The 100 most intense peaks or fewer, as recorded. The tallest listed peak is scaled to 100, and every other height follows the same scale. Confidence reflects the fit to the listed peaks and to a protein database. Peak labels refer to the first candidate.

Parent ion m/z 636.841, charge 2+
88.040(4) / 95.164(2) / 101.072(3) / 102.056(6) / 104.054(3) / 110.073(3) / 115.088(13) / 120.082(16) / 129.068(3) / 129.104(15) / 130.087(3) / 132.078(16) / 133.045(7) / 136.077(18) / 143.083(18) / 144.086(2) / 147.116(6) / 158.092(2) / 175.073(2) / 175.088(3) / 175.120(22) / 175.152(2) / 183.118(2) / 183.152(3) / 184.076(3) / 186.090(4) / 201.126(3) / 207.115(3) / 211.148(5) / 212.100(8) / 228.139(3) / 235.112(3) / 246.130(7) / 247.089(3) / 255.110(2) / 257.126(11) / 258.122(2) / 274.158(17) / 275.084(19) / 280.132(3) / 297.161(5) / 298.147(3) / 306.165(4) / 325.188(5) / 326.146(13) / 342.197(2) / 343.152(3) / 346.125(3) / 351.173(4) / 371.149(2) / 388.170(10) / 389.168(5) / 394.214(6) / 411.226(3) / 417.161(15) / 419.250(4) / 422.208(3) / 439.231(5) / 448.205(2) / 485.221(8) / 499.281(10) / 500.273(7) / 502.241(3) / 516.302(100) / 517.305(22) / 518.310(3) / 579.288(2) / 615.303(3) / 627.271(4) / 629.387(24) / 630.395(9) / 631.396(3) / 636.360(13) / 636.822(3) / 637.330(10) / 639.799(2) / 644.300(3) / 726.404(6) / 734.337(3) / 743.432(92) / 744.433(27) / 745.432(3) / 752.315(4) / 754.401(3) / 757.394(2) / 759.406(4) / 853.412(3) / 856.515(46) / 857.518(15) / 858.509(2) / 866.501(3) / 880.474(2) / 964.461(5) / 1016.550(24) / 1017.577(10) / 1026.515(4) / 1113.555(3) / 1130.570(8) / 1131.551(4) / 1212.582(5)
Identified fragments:
ion	m/z
y1+ +R	175.120
y2+ +M	306.165
y3+ +L	419.250
y4+ +P	516.302
y5+ +I	629.387
y6+ +N	743.432
y7+ +I	856.515
y8+ +C(cam)	1016.550
b2+ +AA	143.083
b3+ +N	257.126
b4+ +C(cam)	417.161
y1-NH3+	158.092
y4-NH3+	499.281
y6-NH3+	726.404
y9-NH3+	1113.555
b6-NH3+	627.271
a2+	115.088
internal IP-CO	183.152
internal AN	186.090
internal IP	211.148
internal NC(cam)-CO	247.089
internal NC(cam)	275.084
internal ANC(cam)	346.125
internal NC(cam)I	388.170
immonium M	104.054
immonium C(cam)	133.045
b2+ isotope	144.086
y4+ isotope	517.305
y4+ 2nd isotope	518.310
y5+ isotope	630.395
y5+ 2nd isotope	631.396
y6+ isotope	744.433
y6+ 2nd isotope	745.432
y7+ isotope	857.518
Rank 1: AANC(cam)INIPLMR
Est. probability: 0.99
Specificity: one end was not made by the enzyme

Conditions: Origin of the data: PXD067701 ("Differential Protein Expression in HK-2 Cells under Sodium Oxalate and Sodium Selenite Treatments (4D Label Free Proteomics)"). The specimen is from Homo sapiens. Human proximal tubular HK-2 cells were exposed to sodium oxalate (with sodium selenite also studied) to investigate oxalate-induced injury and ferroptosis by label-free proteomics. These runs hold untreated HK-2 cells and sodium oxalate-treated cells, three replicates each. Experimental condition: strain: HK-2; material: cells. Digestion enzyme: trypsin. Setup: Q Exactive, HCD.